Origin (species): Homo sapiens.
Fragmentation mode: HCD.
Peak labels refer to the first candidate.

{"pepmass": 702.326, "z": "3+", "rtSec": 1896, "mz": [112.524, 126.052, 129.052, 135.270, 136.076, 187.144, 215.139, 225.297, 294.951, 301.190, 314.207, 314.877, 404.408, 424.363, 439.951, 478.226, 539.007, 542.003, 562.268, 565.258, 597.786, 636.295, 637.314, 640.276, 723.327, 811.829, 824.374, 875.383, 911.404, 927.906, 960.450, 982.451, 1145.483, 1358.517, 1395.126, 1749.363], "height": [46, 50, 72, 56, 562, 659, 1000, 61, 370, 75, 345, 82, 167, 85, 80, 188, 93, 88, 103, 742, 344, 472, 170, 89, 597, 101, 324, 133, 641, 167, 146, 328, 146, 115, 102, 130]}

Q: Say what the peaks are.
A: y(4)+ = 478.226 | y(5)+ = 565.258 | y(6)+ = 636.295 | y(7)+ = 723.327 | y(8)+ = 824.374 | y(9)+ = 911.404 | y(10)+ = 982.451 | b(2)+ = 215.139 | b(3)+ = 314.207 | a(2)+ = 187.144 | Y immonium = 136.076

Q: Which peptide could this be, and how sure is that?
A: TLVSSADTGQYASTSASSSER (confidence 99%)

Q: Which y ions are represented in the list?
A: y4, y5, y6, y7, y8, y9 and y10.

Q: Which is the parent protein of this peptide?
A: Transcription factor Sp4 (SP4, Q02446), residues 337 to 357.

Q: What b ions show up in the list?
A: b2 and b3.